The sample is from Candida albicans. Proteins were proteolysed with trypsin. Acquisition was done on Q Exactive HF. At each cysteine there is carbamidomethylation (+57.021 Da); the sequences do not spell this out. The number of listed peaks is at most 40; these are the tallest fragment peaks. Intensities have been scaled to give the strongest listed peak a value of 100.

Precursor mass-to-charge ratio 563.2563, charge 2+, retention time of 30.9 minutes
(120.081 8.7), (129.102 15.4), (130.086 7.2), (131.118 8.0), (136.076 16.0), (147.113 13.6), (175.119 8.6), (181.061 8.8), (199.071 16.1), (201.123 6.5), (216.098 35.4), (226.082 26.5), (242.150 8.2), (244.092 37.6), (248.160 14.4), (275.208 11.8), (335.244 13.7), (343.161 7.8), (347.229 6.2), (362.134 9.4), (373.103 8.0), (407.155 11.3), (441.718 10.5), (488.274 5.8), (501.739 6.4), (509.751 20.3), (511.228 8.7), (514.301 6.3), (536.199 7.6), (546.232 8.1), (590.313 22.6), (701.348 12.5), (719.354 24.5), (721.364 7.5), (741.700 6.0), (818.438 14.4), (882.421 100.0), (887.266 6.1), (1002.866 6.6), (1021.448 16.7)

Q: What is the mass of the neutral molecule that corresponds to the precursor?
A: M = (m/z − 1.00728) × 2 = 1124.498 Da.

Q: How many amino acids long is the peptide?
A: Residues: 9.

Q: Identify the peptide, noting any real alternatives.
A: NEYENEVTK
Posterior probability: 99%
Close rivals: n/a

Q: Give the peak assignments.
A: 129.102 is y1-H2O; 130.086 is y1-NH3; 136.076 is imm. Y; 147.113 is y1; 201.123 is int. VT; 216.098 is a2; 226.082 is b2-H2O; 244.092 is b2; 248.160 is y2; 343.161 is int. NEV; 347.229 is y3; 407.155 is b3; 441.718 is y7^2; 536.199 is b4; 590.313 is y5; 701.348 is y6-H2O; 719.354 is y6; 882.421 is y7